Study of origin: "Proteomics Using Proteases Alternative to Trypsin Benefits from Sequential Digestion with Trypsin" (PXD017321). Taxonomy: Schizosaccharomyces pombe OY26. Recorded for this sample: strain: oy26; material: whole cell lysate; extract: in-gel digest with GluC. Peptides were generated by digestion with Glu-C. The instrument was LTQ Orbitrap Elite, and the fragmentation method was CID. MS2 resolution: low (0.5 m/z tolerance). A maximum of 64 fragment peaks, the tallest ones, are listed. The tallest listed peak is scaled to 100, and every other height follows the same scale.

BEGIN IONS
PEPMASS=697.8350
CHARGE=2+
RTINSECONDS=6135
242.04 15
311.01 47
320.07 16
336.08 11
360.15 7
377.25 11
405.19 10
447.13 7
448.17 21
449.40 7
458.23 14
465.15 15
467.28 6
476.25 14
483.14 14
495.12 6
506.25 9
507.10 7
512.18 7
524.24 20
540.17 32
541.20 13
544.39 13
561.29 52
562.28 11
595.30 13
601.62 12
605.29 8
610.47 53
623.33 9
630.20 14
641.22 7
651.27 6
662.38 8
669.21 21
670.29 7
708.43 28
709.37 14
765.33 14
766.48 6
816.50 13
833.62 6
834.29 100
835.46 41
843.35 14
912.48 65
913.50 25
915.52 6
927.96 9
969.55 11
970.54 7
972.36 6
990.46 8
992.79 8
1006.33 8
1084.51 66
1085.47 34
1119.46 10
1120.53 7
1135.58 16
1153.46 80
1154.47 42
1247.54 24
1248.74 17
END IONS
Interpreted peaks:
311.01  y2
483.14  y4
630.20  y5
834.29  y7
990.46  y9
1153.46  y10
641.22  y11++
242.04  b2
405.19  b3
561.29  b5
708.43  b6
765.33  b7
912.48  b8
969.55  b9
1084.51  b10
1247.54  b11
465.15  y4-H2O
669.21  y6-H2O
972.36  y9-H2O
544.39  b5-NH3
377.25  a3
562.28  b5 13C
670.29  y6-H2O 13C
709.37  b6 13C
766.48  b7 13C
835.46  y7 13C
913.50  b8 13C
970.54  b9 13C
1085.47  b10 13C
1154.47  y10 13C
Potential peptides:
  LKYGVFGFGDYE [very strong, 99%]
Molecular formula: C68H91N13O19
Matched intensity: 66%
Cleavages seen: 10 of 11
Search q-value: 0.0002
Protein: Sulfite reductase [NADPH] subunit beta (sir1, Q1K9C2)
Location: 809-820
Protein's organism: Schizosaccharomyces pombe
Precursor neutral mass: 1393.655 Da
Order not shown by the fragments: G4-V5